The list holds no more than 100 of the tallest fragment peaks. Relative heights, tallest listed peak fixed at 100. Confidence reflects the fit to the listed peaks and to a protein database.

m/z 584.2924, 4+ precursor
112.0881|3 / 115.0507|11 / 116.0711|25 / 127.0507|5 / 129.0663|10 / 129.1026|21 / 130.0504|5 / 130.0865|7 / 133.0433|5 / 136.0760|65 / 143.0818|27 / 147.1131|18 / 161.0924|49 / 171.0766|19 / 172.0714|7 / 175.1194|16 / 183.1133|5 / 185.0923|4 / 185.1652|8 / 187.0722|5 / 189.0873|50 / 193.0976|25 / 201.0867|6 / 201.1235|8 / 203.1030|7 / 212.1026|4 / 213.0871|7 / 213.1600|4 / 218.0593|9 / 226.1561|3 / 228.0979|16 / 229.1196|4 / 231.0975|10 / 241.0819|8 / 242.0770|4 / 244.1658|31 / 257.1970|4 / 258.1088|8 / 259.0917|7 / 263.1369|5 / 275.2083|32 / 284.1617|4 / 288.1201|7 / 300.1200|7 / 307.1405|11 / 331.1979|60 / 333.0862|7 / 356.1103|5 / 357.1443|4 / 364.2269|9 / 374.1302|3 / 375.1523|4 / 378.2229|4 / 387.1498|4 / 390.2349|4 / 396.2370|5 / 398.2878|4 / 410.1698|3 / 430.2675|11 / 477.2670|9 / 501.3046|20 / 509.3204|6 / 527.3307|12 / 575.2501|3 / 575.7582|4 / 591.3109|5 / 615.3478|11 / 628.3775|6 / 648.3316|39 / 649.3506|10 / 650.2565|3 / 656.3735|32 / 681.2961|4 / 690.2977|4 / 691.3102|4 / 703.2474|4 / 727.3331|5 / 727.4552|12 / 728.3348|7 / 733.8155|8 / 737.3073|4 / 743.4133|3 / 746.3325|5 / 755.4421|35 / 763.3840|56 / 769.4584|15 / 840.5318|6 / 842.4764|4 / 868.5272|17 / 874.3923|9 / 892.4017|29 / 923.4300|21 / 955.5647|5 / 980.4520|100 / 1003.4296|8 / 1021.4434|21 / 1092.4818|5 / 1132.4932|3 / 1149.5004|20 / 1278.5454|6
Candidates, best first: {"RKLEEVLSTEGAEEN(+0.98)GNSDKK": "99%"}
Modifications: deamidation on N15
Precursor mass error: +2.5 ppm
Share of listed intensity explained: 32%
Bond coverage: 17 of 20
Source protein: Protein phosphatase 1G (PPM1G, O15355)
Protein's organism: Homo sapiens
Precursor neutral mass: 2333.140 Da
Identified fragments: y1 at 147.1131, y2 at 275.2083, y3 at 390.2349, y4 at 477.2670, y5 at 591.3109, y6 at 648.3316, y8 at 892.4017, y9 at 1021.4434, y10 at 1092.4818, y11 at 1149.5004, y11 2+ at 575.2501, y12 at 1278.5454, y13 2+ at 690.2977, y14 2+ at 733.8155, b3 at 398.2878, b4 at 527.3307, b5 at 656.3735, b6 at 755.4421, b6 2+ at 378.2229, b7 at 868.5272, b8 at 955.5647, y1-H2O at 129.1026, y1-NH3 at 130.0865, y2-H2O at 257.1970, y7-NH3 at 746.3325, y8-H2O at 874.3923, y9-H2O at 1003.4296, y13-H2O 2+ at 681.2961, b4-H2O at 509.3204, a5 at 628.3775, a7 at 840.5318, internal-EGA at 258.1088, internal-TEG at 288.1201, internal-N(+0.98)GNS at 374.1302, internal-STEG at 375.1523, internal-EGAE at 387.1498, Imm-R-NH3 at 112.0881

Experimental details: Species sampled: Homo sapiens. Experimental condition: strain: HEK293T; material: cells; method: Q Exactive, data-dependent MS/MS. The enzyme used for digestion was trypsin. The method of fragmentation was HCD.